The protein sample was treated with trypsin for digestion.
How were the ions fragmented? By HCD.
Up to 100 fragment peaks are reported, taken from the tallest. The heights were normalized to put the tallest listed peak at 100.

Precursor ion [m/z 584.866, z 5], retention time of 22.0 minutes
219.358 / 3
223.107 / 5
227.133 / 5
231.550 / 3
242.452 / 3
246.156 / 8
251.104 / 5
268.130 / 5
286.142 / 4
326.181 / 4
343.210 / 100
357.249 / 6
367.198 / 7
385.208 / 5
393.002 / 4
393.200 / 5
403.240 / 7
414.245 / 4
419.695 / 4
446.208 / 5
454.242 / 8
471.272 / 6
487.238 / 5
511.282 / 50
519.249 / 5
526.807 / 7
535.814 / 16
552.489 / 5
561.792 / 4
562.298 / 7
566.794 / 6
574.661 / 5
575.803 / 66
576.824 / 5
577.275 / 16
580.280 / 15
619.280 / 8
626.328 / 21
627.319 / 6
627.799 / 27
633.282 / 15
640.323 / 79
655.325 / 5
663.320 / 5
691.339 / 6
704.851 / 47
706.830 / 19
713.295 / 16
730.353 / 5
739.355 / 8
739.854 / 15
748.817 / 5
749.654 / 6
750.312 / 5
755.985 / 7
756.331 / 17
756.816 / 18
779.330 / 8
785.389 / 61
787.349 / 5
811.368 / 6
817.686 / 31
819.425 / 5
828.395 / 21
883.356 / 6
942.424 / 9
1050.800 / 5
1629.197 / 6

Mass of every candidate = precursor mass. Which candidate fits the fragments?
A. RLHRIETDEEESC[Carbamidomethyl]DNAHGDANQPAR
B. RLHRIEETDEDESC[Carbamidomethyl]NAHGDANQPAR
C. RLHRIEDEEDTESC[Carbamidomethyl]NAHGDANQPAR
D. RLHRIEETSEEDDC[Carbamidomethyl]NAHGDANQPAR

The answer is A, RLHRIETDEEESC[Carbamidomethyl]DNAHGDANQPAR. Matches (b and y ions) = 13 for A, 8 for B, 6 for C and 8 for D.

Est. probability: 0.99
Explained peaks:
246.156: y2
326.181: y3-NH3
343.210: y3
403.240: b6++
454.242: y4-NH3
471.272: y4
511.282: b8++
566.794: b9-H2O++
575.803: b9++
633.282: y12++
640.323: b10++
704.851: b11++
713.295: y13++
739.355: b12-H2O++
739.854: b12-NH3++
756.816: y14++
779.330: b20+++
811.368: y8-NH3
828.395: y8